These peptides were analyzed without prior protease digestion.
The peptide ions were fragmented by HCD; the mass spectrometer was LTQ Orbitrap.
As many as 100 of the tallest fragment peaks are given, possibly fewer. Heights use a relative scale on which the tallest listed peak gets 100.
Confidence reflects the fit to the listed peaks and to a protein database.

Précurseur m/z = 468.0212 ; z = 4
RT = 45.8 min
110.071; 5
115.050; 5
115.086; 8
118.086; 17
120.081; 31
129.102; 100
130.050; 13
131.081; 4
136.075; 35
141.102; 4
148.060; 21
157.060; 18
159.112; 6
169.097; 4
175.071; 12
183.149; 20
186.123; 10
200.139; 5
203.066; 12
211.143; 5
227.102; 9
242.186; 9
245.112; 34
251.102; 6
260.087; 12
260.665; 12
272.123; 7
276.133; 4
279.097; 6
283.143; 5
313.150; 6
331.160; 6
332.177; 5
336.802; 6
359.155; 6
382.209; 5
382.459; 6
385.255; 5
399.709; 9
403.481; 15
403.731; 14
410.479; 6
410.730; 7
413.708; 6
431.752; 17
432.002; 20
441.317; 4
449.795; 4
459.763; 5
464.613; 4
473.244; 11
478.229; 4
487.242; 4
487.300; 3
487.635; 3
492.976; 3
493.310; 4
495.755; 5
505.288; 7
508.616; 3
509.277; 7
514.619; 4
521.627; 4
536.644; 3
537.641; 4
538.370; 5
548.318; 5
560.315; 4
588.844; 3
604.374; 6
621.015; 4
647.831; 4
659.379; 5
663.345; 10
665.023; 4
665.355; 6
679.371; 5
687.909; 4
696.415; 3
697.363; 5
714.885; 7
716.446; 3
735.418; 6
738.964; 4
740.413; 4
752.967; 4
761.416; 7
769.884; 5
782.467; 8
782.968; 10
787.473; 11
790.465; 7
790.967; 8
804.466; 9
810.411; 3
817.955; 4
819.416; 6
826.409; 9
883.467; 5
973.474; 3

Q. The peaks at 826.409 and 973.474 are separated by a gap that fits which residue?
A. It works out to 147.065, which fits phenylalanine (F) (residue mass 147.068).

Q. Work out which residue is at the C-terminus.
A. Valine, i.e. V.

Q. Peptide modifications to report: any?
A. Negative.

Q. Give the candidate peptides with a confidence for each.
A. GKKAYDYFQAKKIPIV, 0.99

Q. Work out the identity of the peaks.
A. 136.075: imm(Y); 120.081: imm(F); 118.086: y1; 186.123: b2; 663.345: b6; 826.409: b7; 714.885: b12^2; 413.708: b7^2; 385.255: b4; 332.177: b6^2; 548.318: b5; 487.242: b8^2; 514.619: b13^3; 169.097: b2-17; 973.474: b8

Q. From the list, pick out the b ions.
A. b2, b4, b5, b6, b7, b8, b12 and b13.